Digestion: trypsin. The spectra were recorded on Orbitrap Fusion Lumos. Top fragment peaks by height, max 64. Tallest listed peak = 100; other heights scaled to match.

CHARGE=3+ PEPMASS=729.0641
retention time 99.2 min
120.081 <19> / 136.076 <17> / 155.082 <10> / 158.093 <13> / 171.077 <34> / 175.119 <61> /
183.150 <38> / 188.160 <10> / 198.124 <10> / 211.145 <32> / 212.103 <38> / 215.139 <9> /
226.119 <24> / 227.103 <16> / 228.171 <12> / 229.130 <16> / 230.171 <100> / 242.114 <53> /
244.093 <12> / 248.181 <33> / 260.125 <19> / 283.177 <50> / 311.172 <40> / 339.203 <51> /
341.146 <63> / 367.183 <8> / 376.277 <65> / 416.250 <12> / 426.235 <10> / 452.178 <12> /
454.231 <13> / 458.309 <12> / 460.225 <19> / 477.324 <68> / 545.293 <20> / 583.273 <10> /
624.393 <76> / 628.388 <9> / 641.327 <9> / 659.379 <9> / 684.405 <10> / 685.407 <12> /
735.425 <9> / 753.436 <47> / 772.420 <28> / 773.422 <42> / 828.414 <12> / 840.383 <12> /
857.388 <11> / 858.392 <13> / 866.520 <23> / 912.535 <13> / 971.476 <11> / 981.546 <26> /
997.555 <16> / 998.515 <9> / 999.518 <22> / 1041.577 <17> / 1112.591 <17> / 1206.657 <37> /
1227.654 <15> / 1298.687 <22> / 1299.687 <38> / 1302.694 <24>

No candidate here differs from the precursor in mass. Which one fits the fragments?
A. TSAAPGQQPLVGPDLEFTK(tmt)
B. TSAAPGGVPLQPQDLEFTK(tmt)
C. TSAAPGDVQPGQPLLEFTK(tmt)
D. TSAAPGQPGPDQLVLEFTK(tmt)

B

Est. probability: 99%
Explained peaks:
  376.277 y1 +K(tmt)
  477.324 y2 +T
  624.393 y3 +F
  753.436 y4 +E
  866.520 y5 +L
  981.546 y6 +D
  1206.657 y8 +PQ
  260.125 b3 +TSA
  641.327 b8
  735.425 y4-H2O
  171.077 b2-H2O
  242.114 b3-H2O
  212.103 int. PGG
  226.119 int. APG
  311.172 int. PGGV
  339.203 int. PLQ
  341.146 int. PQD
  454.231 int. PQDL
  583.273 int. PQDLE
  120.081 Imm-F
  230.171 intact tag